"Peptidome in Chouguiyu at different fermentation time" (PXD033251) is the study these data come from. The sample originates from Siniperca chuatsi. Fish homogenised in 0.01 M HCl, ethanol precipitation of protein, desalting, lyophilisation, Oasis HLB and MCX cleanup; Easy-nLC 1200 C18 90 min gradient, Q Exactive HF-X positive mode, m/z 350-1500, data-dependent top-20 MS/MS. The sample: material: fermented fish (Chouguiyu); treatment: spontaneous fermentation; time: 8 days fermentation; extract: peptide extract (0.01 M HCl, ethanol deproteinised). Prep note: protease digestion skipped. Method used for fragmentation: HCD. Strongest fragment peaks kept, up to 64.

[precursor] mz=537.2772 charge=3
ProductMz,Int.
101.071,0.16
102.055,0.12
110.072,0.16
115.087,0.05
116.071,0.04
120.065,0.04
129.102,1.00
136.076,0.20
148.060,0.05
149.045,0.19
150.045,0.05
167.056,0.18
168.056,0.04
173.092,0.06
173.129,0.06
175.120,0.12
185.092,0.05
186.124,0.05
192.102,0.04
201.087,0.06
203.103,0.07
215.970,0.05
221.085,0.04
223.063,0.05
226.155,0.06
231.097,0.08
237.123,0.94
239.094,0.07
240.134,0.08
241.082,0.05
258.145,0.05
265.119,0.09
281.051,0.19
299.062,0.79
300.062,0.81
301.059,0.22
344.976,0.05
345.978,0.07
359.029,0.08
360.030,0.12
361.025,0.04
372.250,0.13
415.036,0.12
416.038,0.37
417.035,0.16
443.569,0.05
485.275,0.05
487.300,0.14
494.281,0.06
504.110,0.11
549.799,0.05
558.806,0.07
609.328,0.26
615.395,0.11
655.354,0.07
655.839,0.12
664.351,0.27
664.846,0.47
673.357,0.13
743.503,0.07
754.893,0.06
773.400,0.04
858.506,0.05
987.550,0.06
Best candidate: TYQTEEDKKNVVR
Probability correct: 99%
Mods: none; Theoretical neutral mass: 1608.8107 Da; Mass error: -0.6 ppm; Bonds covered: 10 of 12; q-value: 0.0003; Residues whose order the peaks leave open: N10-V12
Assignments:
175.120 y1
487.300 y4
615.395 y5
743.503 y6
372.250 y6++
858.506 y7
987.550 y8
494.281 y8++
558.806 y9++
609.328 y10++
673.357 y11++
754.893 y12++
265.119 b2
485.275 y8-H2O++
549.799 y9-H2O++
664.351 y11-H2O++
664.846 y11-NH3++
237.123 a2
101.071 immonium Q
102.055 immonium E
136.076 immonium Y